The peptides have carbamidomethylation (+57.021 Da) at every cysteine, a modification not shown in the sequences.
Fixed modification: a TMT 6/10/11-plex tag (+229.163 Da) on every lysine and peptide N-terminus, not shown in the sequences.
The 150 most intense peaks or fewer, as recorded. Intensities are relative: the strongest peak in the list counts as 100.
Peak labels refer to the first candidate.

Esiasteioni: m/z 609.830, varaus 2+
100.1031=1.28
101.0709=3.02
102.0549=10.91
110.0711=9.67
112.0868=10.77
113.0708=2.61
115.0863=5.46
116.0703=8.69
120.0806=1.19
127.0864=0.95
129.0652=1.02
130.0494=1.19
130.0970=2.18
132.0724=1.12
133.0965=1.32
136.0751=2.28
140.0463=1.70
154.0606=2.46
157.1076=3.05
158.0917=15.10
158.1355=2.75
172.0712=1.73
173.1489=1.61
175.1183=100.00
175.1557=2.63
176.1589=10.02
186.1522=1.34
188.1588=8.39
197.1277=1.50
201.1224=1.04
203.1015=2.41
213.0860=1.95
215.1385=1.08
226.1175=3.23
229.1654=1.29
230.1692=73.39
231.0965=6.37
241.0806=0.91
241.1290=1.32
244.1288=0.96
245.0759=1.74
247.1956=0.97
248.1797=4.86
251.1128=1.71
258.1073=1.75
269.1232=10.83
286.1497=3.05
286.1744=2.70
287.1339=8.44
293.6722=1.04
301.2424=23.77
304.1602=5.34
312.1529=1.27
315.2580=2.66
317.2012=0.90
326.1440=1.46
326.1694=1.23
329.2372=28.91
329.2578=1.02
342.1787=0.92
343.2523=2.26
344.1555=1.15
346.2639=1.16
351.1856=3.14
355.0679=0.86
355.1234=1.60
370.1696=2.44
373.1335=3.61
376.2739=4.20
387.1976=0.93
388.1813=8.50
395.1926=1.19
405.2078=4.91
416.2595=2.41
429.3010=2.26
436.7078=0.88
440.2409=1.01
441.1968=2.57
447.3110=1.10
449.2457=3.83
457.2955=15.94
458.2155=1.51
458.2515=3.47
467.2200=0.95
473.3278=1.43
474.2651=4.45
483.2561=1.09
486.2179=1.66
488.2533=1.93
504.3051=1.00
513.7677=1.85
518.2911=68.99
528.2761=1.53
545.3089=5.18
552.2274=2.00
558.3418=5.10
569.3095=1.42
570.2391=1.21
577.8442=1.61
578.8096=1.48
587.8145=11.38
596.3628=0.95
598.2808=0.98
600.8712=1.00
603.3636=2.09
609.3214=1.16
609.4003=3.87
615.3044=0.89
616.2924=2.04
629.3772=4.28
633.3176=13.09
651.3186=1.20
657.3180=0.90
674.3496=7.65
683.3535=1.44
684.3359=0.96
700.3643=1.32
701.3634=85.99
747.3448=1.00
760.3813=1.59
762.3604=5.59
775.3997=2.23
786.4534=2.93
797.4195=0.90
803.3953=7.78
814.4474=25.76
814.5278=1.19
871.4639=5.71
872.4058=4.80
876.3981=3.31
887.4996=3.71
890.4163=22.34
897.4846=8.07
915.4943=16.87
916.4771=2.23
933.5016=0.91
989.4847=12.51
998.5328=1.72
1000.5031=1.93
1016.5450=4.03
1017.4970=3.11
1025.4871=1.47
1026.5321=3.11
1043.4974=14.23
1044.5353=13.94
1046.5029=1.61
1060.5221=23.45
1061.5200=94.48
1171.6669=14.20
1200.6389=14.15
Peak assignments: 175.1183 y1 | 304.1602 y2 | 405.2078 y3 | 518.2911 y4 | 633.3176 y5 | 762.3604 y6 | 890.4163 y7 | 329.2372 b1 | 457.2955 b2 | 701.3634 b4 | 814.4474 b5 | 915.4943 b6 | 1044.5353 b7 | 157.1076 y1-H2O | 158.0917 y1-NH3 | 286.1497 y2-H2O | 287.1339 y2-NH3 | 387.1976 y3-H2O | 388.1813 y3-NH3 | 615.3044 y5-H2O | 616.2924 y5-NH3 | 872.4058 y7-H2O | 436.7078 y7-H2O++ | 569.3095 b3-NH3 | 683.3535 b4-H2O | 684.3359 b4-NH3 | 797.4195 b5-NH3 | 897.4846 b6-H2O | 1026.5321 b7-H2O | 301.2424 a1 | 429.3010 a2 | 558.3418 a3 | 786.4534 a5 | 887.4996 a6 | 1016.5450 a7 | 197.1277 int LT-H2O | 203.1015 int TE-CO | 213.0860 int TE-H2O | 215.1385 int LT | 231.0965 int TE | 245.0759 int ED | 258.1073 int QE | 355.1234 int QED-H2O | 373.1335 int QED | 486.2179 int QEDL | 101.0709 immonium Q | 102.0549 immonium E | 112.0868 immonium R-NH3 | 230.1692 whole tag
Best match: VQEDLTER
Match probability: 0.99
PTMs: only the fixed ones; Monoisotopic mass: 1217.6455 Da; Explained intensity: 60%; Backbone bonds with an ion: 7 of 7; Source protein: Prohibitin (NEMVEDRAFT_v1g177481, A7RG85); Location: 150-157; Stretches of unproven order: none

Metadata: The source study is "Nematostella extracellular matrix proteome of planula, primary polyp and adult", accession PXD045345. The sample was obtained from Nematostella vectensis. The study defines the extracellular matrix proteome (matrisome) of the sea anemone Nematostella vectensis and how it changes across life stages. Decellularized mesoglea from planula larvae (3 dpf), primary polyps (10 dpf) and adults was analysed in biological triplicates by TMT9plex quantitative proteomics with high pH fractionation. Digestion: trypsin. Measurements were performed with Q Exactive as the instrument.